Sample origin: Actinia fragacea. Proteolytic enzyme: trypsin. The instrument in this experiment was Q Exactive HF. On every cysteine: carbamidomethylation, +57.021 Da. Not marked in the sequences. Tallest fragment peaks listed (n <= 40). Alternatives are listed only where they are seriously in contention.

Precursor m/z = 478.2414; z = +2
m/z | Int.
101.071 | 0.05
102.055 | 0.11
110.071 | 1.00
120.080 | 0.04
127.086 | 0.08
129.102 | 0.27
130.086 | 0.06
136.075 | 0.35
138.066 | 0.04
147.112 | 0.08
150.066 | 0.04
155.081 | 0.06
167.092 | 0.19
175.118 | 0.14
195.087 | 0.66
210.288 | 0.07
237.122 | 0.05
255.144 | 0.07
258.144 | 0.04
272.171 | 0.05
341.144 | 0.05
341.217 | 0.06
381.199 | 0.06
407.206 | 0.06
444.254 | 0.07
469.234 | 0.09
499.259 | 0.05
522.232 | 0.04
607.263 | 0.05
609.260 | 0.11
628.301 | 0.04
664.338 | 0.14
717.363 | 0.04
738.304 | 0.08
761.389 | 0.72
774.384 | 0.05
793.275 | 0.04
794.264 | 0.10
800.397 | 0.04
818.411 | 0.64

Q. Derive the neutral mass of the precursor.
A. 954.468 Da, which is the difference m/z − 1.00728 multiplied by 2.

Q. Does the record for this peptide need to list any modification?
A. No, none to report.

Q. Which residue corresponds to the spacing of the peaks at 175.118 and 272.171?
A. The spacing comes out at 97.053. That corresponds to proline (P), residue mass 97.053.

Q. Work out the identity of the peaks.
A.
175.118,y1
272.171,y2
444.254,y4
664.338,y6
761.389,y7
381.199,y7^2
818.411,y8
195.087,b2
255.144,y2-17
800.397,y8-18
167.092,a2
469.234,prec-18^2
127.086,int GP-28
155.081,int GP
110.071,immonium H
136.075,immonium Y

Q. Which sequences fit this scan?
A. {"HGPGYATPR": "99%"}

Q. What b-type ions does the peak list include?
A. b2.

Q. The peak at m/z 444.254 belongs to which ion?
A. m/z 444.254 represents y4, namely the last 4 residues (ATPR), charge 1+.

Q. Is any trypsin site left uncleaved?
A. No missed sites.